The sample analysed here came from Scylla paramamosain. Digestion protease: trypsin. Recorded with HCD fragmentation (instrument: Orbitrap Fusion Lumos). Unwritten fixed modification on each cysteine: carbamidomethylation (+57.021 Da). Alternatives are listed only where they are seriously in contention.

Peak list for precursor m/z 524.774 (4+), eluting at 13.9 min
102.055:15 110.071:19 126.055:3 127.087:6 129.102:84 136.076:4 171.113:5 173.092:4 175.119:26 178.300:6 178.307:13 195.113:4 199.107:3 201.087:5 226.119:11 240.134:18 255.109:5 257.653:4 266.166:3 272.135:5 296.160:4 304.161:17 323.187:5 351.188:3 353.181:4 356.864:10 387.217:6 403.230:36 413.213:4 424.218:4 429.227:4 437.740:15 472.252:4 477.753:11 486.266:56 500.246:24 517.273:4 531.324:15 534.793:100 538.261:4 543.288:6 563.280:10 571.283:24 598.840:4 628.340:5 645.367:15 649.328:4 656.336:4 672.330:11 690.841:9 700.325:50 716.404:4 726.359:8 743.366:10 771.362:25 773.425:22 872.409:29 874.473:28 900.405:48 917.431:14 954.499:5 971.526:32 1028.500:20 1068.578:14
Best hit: DRVEAEAEKPPTGANKVER
Est. probability: 99%
Other possibilities: none found
PTMs: none
Explained intensity: 80%
Cleavages seen: 16 of 18
Source protein: protein-glutamine gamma-glutamyltransferase (O3P69_015979, A0AAW0T978)
Protein positions: 29-47
Protein's organism: Scylla paramamosain
Order not fixed by the main ion series: D1-R2, V3-E4
Annotated peaks: 102.055 = imm(E) | 171.113 = internal PT-28 | 173.092 = internal EA-28 | 175.119 = y1 | 195.113 = internal PP | 199.107 = internal PT | 201.087 = internal EA | 255.109 = b2-17 | 257.653 = y4-17(2+) | 266.166 = y4(2+) | 272.135 = b2 | 296.160 = internal PPT | 304.161 = y2 | 323.187 = y5(2+) | 353.181 = internal PPTG | 356.864 = y10(3+) | 387.217 = y7(2+) | 403.230 = y3 | 424.218 = internal PPTGA | 429.227 = y8-17(2+) | 437.740 = y8(2+) | 472.252 = a4 | 477.753 = y9-17(2+) | 486.266 = y9(2+) | 500.246 = b4 | 531.324 = y4 | 534.793 = y10(2+) | 538.261 = internal PPTGAN | 543.288 = a5 | 563.280 = b10(2+) | 571.283 = b5 | 598.840 = y11(2+) | 628.340 = y5-17 | 645.367 = y5 | 672.330 = a6 | 690.841 = b13(2+) | 700.325 = b6 | 716.404 = y6 | 726.359 = b14(2+) | 743.366 = a7 | 771.362 = b7 | 773.425 = y7 | 872.409 = a8 | 874.473 = y8 | 900.405 = b8 | 954.499 = y9-17 | 971.526 = y9 | 1028.500 = b9 | 1068.578 = y10